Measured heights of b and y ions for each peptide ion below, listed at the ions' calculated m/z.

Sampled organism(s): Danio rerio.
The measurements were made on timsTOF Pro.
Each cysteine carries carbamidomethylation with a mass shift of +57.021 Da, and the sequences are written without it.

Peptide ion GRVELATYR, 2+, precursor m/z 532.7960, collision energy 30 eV
214.1299 = 30 (b2)
439.2299 = 18 (y3)
442.2408 = 59 (b4)
510.2671 = 33 (y4)
555.3250 = 61 (b5)
623.3511 = 71 (y5)
626.3621 = 100 (b6)
727.4097 = 64 (b7)
752.3937 = 31 (y6)
851.4622 = 82 (y7)

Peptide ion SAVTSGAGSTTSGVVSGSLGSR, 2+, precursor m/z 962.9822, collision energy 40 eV
258.1448 = 40 (b3)
262.1510 = 32 (y2)
319.1725 = 56 (y3)
359.1925 = 100 (b4)
432.2565 = 51 (y4)
446.2245 = 81 (b5)
503.2460 = 87 (b6)
519.2885 = 24 (y5)
574.2831 = 56 (b7)
576.3100 = 74 (y6)
631.3046 = 24 (b8)
663.3420 = 48 (y7)
718.3366 = 45 (b9)
762.4105 = 51 (y8)
819.3843 = 85 (b10)
861.4789 = 37 (y9)
918.5003 = 57 (y10)
920.4319 = 11 (b11)
1005.5323 = 40 (y11)
1007.4640 = 14 (b12)
1064.4855 = 11 (b13)
1106.5801 = 45 (y12)
1163.5538 = 24 (b14)
1207.6277 = 15 (y13)
1262.6223 = 11 (b15)
1294.6598 = 11 (y14)
1351.6812 = 25 (y15)
1479.7397 = 46 (y17)
1566.7719 = 52 (y18)

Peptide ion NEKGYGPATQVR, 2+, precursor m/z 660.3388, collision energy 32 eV
244.0928 = 61 (b2)
372.1878 = 36 (b3)
429.2092 = 76 (b4)
503.2936 = 13 (y4)
574.3307 = 11 (y5)
592.2725 = 48 (b5)
649.2940 = 43 (b6)
671.3835 = 43 (y6)
728.4050 = 61 (y7)
746.3468 = 11 (b7)
891.4683 = 22 (y8)
948.4897 = 100 (y9)
1076.5847 = 48 (y10)
1145.5586 = 30 (b11)

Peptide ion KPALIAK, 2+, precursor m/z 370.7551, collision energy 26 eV
218.1499 = 10 (y2)
226.1550 = 26 (b2)
297.1921 = 24 (b3)
331.2340 = 100 (y3)
410.2762 = 69 (b4)
444.3181 = 56 (y4)
515.3552 = 68 (y5)
523.3602 = 44 (b5)
594.3973 = 8 (b6)
612.4079 = 78 (y6)

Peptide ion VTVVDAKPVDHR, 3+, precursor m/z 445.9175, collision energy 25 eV
201.1234 = 49 (b2)
300.1918 = 62 (b3)
312.1666 = 55 (y5²⁺)
312.1779 = 100 (y2)
357.2133 = 47 (b7²⁺)
411.7327 = 26 (y7²⁺)
427.2048 = 50 (y3)
469.2462 = 77 (y8²⁺)
518.7803 = 29 (y9²⁺)
526.2732 = 12 (y4)
618.8384 = 50 (y11²⁺)
623.3260 = 76 (y5)
751.4210 = 26 (y6)
822.4581 = 26 (y7)
937.4850 = 12 (y8)

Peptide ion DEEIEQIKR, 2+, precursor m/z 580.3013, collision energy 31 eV
245.0768 = 51 (b2)
374.1194 = 66 (b3)
416.2980 = 52 (y3)
487.2035 = 46 (b4)
544.3566 = 36 (y4)
673.3992 = 100 (y5)
744.3046 = 39 (b6)
786.4832 = 24 (y6)
915.5258 = 55 (y7)

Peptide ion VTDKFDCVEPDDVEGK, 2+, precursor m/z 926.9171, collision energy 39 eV
333.1768 = 100 (y3)
432.2453 = 32 (y4)
444.2453 = 11 (b4)
547.2722 = 44 (y5)
591.3137 = 67 (b5)
759.3519 = 30 (y7)
866.3713 = 21 (b7)
888.3945 = 30 (y8)
987.4630 = 10 (y9)
1094.4823 = 11 (b9)

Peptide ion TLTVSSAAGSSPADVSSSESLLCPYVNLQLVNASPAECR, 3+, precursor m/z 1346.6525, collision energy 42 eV
335.1496 = 53 (y2)
464.1922 = 23 (y3)
535.2293 = 32 (y4)
622.8062 = 9 (y11²⁺)
632.2820 = 52 (y5)
719.3141 = 67 (y6)
731.3934 = 25 (b8)
736.3698 = 10 (y13²⁺)
788.4149 = 35 (b9)
790.3512 = 11 (y7)
904.3942 = 36 (y8)
915.9620 = 60 (y16²⁺)
962.4789 = 100 (b11)
995.9773 = 10 (y17²⁺)
1003.4626 = 10 (y9)
1052.5193 = 36 (y18²⁺)
1116.5466 = 20 (y10)
1152.5774 = 23 (y20²⁺)
1245.5957 = 20 (b14)
1347.6467 = 9 (y24²⁺)